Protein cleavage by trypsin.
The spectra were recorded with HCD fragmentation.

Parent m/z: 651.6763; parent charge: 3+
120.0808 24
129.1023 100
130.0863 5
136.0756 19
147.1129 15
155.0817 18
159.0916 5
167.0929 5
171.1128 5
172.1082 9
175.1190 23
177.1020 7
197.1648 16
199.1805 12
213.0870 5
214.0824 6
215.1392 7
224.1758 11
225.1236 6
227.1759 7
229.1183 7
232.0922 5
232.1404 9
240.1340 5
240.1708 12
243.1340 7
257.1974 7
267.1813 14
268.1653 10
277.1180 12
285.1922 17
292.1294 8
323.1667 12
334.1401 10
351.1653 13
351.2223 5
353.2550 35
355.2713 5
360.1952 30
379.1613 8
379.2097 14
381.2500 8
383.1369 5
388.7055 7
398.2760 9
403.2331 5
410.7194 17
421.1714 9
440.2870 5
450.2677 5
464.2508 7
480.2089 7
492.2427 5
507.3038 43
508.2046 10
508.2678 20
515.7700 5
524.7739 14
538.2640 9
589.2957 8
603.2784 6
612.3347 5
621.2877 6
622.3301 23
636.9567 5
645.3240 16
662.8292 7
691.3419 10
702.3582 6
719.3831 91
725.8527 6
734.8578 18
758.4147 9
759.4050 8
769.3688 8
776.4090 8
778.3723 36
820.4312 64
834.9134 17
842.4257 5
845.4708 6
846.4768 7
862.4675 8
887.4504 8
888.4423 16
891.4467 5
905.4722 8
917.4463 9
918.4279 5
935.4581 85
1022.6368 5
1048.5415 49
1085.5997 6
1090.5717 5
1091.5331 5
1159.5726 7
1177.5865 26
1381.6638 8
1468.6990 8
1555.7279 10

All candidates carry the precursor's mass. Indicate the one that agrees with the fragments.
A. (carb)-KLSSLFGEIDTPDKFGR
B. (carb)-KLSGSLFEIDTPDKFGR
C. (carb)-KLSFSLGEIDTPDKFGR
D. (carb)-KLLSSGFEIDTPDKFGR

(carb)-KLLSSGFEIDTPDKFGR, labeled D.

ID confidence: 99%
Fragment assignments:
ion	m/z
imm F	120.08
b1	172.11
y1	175.12
LL-CO internal	199.18
PD internal	213.09
SSG-H2O internal	214.08
EI-CO internal	215.14
EI-H2O internal	225.12
LL internal	227.18
ID internal	229.12
SSG internal	232.09
y2	232.14
EI internal	243.13
a2	257.20
b2-H2O	267.18
b2-NH3	268.17
FE internal	277.12
b2	285.19
SGF internal	292.13
GFE internal	334.14
y6²⁺	360.20
SSGF internal	379.16
y3	379.21
b3-NH3	381.25
b3	398.28
y7²⁺	410.72
SGFE internal	421.17
y4	507.30
y9-H2O²⁺	515.77
y9²⁺	524.77
y10²⁺	589.30
b6-NH3	612.33
y5	622.33
y11²⁺	662.83
y12²⁺	691.34
y6-NH3	702.36
y6	719.38
y13-H2O²⁺	725.85
y13²⁺	734.86
b7-H2O	758.41
b7-NH3	759.41
y14-H2O²⁺	769.37
y14²⁺	778.37
y7	820.43
y15²⁺	834.91
b8-NH3	888.44
b8	905.47
y8-H2O	917.45
y8-NH3	918.43
y8	935.46
y9	1048.54
y10-H2O	1159.57
y10	1177.59
y12	1381.66
y13	1468.70
y14	1555.73